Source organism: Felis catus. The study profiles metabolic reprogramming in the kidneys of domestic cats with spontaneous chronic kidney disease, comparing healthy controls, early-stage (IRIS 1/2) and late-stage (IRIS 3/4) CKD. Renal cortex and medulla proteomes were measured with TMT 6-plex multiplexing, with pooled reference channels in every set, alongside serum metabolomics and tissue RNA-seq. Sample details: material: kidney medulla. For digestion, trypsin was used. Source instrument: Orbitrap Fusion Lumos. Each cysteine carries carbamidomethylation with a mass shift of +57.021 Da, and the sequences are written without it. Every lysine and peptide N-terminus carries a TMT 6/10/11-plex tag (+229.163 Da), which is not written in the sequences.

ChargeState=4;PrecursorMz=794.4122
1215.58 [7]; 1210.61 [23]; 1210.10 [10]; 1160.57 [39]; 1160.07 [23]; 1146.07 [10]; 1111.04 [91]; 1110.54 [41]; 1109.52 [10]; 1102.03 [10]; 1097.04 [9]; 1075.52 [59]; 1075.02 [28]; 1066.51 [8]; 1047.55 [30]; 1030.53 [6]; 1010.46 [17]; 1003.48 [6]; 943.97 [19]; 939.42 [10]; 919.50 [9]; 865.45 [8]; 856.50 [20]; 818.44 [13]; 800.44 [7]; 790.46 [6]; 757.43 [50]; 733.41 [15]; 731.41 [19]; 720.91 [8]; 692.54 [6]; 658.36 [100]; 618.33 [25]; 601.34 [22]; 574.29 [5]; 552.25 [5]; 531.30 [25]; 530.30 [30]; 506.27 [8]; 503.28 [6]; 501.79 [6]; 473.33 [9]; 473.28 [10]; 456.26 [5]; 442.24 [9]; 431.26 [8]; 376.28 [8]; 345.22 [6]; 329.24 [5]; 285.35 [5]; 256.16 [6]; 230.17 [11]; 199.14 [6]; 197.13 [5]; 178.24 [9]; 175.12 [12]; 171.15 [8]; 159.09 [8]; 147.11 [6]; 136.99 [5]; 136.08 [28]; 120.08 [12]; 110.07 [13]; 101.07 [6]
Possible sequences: {"VSDSISTQYPVVDHEFDAVVVGAGGAGLR": "99%"}
Chemical formula: C137[13C]4H221N36[15N]O46
Precursor error: +0.0 ppm
Backbone bonds with an ion: 19 of 28
From protein: Succinate dehydrogenase [ubiquinone] flavoprotein subunit, mitochondrial (SDHA, A0ABI7VTC6)
Organism: Felis catus
Measured neutral mass: 3173.620 Da
Peak identities:
mz,ion
658.36,y8
1111.04,b18++ isotope
1075.52,b17++ isotope
757.43,y9
1110.54,b18++
1160.57,b19++ isotope
1047.55,b8
530.30,y6
136.08,Imm-Y
1075.02,b17++
618.33,b4
531.30,b3
1210.61,b9
1160.07,b19++
601.34,y7
856.50,y10
731.41,b5
943.97,b15++
818.44,b6
110.07,Imm-H
175.12,y1
120.08,Imm-F
230.17,whole tag
1102.03,b18-NH3++
473.28,y5
919.50,b7
1066.51,b17-NH3++
171.15,int. VV-CO
800.44,b6-H2O
345.22,y3
1030.53,b8-NH3
101.07,Imm-Q
256.16,int. VVG
199.14,int. VV
197.13,int. PV
329.24,b1
456.26,y5-NH3